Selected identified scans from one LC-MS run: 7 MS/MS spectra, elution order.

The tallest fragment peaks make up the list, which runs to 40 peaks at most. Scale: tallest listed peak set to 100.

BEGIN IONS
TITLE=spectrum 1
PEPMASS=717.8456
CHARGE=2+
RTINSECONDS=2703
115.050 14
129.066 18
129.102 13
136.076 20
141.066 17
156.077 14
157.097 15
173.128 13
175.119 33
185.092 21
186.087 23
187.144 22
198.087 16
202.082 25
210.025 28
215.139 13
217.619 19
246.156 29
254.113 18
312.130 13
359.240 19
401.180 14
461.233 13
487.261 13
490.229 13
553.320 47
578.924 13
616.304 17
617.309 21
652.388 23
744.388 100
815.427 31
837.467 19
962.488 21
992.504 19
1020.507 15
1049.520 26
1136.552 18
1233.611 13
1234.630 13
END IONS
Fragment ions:
461.233: y5
744.388: y8 +PSV
815.427: y9 +A
962.488: y10 +F
1049.520: y11 +S
1136.552: y12 +S
1233.611: y13 +P
617.309: y13^2+
202.082: b2 +SN
129.102: y1-H2O
490.229: internal PSSFA
What it could be:
#1 SNPSSFAPSVGEGAK (prob. 99%)
Modified residues: none; Chemical formula: C61H95N17O23; Precursor mass error: -1.4 ppm; Species: Phaffia rhodozyma

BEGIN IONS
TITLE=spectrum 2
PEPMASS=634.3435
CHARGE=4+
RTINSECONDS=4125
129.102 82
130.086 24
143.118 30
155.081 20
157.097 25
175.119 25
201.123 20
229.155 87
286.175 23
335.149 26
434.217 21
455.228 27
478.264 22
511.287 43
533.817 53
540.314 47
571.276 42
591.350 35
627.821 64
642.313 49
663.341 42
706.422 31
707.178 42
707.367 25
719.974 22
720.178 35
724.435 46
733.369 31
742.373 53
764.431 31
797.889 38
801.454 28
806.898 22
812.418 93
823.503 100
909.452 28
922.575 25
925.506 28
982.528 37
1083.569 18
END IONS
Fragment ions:
175.119: y1 +R
335.149: y2 +C(+57.02)
434.217: y3 +V
571.276: y4 +H
642.313: y5 +A
812.418: y7 +GL
925.506: y8 +I
982.528: y9 +G
1083.569: y10 +T
627.821: y12^2+ +GN
663.341: y13^2+ +A
742.373: y15^2+ +GT
806.898: y16^2+ +E
724.435: b8
823.503: b9 +V
922.575: b10 +V
733.369: y15-H2O^2+
797.889: y16-H2O^2+
706.422: b8-H2O
143.118: a2
155.081: internal PG
201.123: internal TV
511.287: internal PGGTVV
What it could be:
#1 GLIKPGGTVVEGTAGNTGIGLAHVC(+57.02)R (prob. 99%)
Modified residues: carbamidomethylation on C25; Chemical formula: C108H184N34O34S; Precursor mass error: +0.6 ppm; Species: Phaffia rhodozyma

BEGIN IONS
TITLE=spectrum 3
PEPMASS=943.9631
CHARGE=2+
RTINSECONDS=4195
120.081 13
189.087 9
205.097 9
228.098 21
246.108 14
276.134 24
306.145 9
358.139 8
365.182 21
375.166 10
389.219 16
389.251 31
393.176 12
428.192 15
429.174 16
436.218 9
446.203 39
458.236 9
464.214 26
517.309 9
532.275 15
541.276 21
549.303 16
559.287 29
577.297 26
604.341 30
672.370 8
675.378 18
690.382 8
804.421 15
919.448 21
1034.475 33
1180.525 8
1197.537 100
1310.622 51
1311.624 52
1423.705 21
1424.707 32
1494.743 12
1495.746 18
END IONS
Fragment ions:
389.251: y2 +K(+114.04)K
517.309: y3 +Q
604.341: y4 +S
675.378: y5 +A
804.421: y6 +E
919.448: y7 +D
1034.475: y8 +D
1197.537: y9 +Y
1310.622: y10 +I
1423.705: y11 +L
1494.743: y12 +A
189.087: b2 +ST
246.108: b3 +G
393.176: b4 +F
464.214: b5 +A
577.297: b6 +L
690.382: b7 +I
228.098: b3-H2O
375.166: b4-H2O
446.203: b5-H2O
559.287: b6-H2O
672.370: b7-H2O
365.182: a4
436.218: a5
549.303: a6
205.097: internal GF
276.134: internal GFA
306.145: internal TGF
389.219: internal GFAL
458.236: internal SQK(+114.04)
120.081: immonium F
1311.624: y10 iso1
1424.707: y11 iso1
1495.746: y12 iso1
What it could be:
#1 STGFALIYDDEASQK(+114.04)K (prob. 99%)
Modified residues: a diglycine remnant of ubiquitin on K15; Chemical formula: C82H127N21O30; Precursor mass error: +3.1 ppm; Species: Phaffia rhodozyma

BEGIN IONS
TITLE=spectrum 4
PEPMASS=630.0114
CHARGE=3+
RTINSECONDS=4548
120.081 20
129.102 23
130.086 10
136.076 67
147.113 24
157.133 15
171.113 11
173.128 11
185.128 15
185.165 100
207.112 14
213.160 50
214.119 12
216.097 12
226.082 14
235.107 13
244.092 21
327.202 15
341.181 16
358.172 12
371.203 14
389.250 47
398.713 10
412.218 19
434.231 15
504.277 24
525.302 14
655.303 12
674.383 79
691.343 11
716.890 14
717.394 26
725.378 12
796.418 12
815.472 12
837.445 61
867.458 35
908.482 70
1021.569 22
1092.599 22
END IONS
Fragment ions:
147.113: y1 +K
389.250: y2 +K(+114.04)
504.277: y3 +D
674.383: y5 +GL
837.445: y6 +Y
908.482: y7 +A
1021.569: y8 +I
1092.599: y9 +A
716.890: y13^2+
213.160: b2 +IV
327.202: b3 +N
725.378: b7
796.418: b8 +A
867.458: b9 +A
129.102: y1-H2O
130.086: y1-NH3
185.165: a2
157.133: internal AI-CO
171.113: internal GL
185.128: internal AI
207.112: internal AY-CO
214.119: internal VN
216.097: internal NE-CO
226.082: internal NE-H2O
235.107: internal AY
244.092: internal NE
341.181: internal PTAA
358.172: internal DK(+114.04)
412.218: internal PTAAA
525.302: internal PTAAAI
136.076: immonium Y
What it could be:
#1 IVNEPTAAAIAYGLDK(+114.04)K (prob. 99%)
Modified residues: a diglycine remnant of ubiquitin on K16; Chemical formula: C84H138N22O27; Precursor mass error: +1.2 ppm; Species: Phaffia rhodozyma

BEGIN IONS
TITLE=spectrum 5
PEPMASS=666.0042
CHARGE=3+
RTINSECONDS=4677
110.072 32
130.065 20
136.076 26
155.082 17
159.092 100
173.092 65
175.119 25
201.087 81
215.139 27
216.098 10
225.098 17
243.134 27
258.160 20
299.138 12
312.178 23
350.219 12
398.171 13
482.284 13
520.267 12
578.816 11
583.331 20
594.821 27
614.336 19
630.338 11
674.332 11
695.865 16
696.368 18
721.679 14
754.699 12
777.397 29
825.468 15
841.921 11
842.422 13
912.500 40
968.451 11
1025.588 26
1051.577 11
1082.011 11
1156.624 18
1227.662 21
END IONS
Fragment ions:
175.119: y1 +R
312.178: y2 +H
482.284: y4 +AV
583.331: y5 +T
825.468: y6 +K(+114.04)
912.500: y7 +S
1025.588: y8 +L
1156.624: y9 +M
578.816: y9^2+
1227.662: y10 +A
614.336: y10^2+
695.865: y11^2+ +Y
777.397: y12^2+ +Y
841.921: y13^2+ +E
201.087: b2 +AE
173.092: a2
215.139: internal EI-CO
243.134: internal EI
398.171: internal YYA
110.072: immonium H
136.076: immonium Y
696.368: y11^2+ iso1
842.422: y13^2+ iso1
What it could be:
#1 AEIEYYAMLSK(+114.04)TAVHR (prob. 99%)
Modified residues: a diglycine remnant of ubiquitin on K11; Chemical formula: C88H138N24O27S; Precursor mass error: +1.2 ppm; Species: Phaffia rhodozyma

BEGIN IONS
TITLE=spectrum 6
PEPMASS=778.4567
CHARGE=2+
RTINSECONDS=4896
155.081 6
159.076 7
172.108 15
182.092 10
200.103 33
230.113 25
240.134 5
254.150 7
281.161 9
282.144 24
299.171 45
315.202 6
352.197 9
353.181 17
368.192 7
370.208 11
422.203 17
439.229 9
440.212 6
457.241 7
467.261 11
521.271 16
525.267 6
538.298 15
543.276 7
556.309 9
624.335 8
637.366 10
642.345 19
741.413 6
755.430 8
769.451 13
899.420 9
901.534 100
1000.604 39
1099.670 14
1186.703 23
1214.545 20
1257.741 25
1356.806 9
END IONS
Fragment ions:
901.534: y9
1000.604: y10 +V
1099.670: y11 +V
1186.703: y12 +S
1257.741: y13 +A
1356.806: y14 +V
200.103: b2 +QA
299.171: b3 +V
370.208: b4 +A
457.241: b5 +S
556.309: b6 +V
182.092: b2-H2O
281.161: b3-H2O
282.144: b3-NH3
352.197: b4-H2O
353.181: b4-NH3
439.229: b5-H2O
440.212: b5-NH3
538.298: b6-H2O
637.366: b7-H2O
172.108: a2
769.451: prec-H2O^2+
159.076: internal AS
543.276: internal PSASSL
What it could be:
#1 QAVASVVPSASSLVIK (prob. 90%)
Modified residues: none; Chemical formula: C69H122N18O22; Precursor mass error: +0.5 ppm; Species: Phaffia rhodozyma

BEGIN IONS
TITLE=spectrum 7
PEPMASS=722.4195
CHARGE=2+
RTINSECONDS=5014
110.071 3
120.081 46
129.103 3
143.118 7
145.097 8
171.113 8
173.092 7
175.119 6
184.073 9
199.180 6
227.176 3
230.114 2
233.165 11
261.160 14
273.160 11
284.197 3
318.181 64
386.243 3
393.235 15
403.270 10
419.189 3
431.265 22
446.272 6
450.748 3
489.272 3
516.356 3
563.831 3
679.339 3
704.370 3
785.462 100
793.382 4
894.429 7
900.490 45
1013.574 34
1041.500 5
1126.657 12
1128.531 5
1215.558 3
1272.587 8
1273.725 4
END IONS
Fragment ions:
175.119: y1 +R
446.272: y4 +GTL
785.462: y6 +PK(+114.04)
393.235: y6^2+
900.490: y7 +D
450.748: y7^2+
1013.574: y8 +I
1126.657: y9 +L
563.831: y9^2+
1273.725: y10 +F
171.113: b2 +GL
318.181: b3 +F
431.265: b4 +L
143.118: a2
403.270: a4
199.180: internal LI-CO
227.176: internal LI
233.165: internal LF-CO
261.160: internal LF
489.272: internal FLID
120.081: immonium F
What it could be:
#1 GLFLIDPK(+114.04)GTLR (prob. 99%)
Modified residues: a diglycine remnant of ubiquitin on K8; Chemical formula: C66H110N18O18; Precursor mass error: -0.1 ppm; Species: Phaffia rhodozyma

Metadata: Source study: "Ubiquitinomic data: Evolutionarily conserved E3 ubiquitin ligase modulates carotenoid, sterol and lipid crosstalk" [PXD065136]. Derived from Phaffia rhodozyma. Recorded for this sample: strain: CBS 6938; genotype: wild type; material: cells; time: 12 h culture; extract: K-ε-GG ubiquitin remnant peptide enrichment. Digestion: trypsin. MS instrument: Q Exactive HF-X | fragmentation: HCD.